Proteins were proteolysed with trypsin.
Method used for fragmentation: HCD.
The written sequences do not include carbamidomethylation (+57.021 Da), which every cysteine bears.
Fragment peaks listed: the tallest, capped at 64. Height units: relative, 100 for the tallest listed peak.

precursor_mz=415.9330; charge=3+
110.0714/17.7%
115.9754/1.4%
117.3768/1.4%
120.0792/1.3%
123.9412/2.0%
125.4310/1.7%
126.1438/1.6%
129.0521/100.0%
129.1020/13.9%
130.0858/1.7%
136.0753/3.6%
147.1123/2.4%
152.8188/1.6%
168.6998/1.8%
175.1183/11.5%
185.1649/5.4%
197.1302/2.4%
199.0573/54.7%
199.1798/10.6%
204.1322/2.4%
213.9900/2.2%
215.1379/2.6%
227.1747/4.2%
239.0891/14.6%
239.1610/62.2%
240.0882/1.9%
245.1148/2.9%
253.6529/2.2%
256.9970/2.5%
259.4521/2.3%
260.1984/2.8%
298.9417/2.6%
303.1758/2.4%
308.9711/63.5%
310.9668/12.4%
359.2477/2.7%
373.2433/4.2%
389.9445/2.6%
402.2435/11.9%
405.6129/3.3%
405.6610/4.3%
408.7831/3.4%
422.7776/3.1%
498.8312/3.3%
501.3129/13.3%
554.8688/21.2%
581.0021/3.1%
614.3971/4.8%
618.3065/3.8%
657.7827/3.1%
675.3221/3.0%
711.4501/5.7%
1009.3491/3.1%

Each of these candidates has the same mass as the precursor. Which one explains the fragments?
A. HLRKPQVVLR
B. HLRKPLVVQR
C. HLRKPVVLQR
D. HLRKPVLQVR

Answer B: HLRKPLVVQR. For the b and y ions, the match counts are 5 for A, 10 for B, 6 for C and 7 for D.

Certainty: high, 99%
Ions assigned: 554.8688 = y9(2+), 110.0714 = immonium H, 501.3129 = y4, 402.2435 = y3, 175.1183 = y1, 711.4501 = y6, 614.3971 = y5, 373.2433 = b6(2+), 422.7776 = b7(2+), 204.1322 = b3(2+), 303.1758 = y2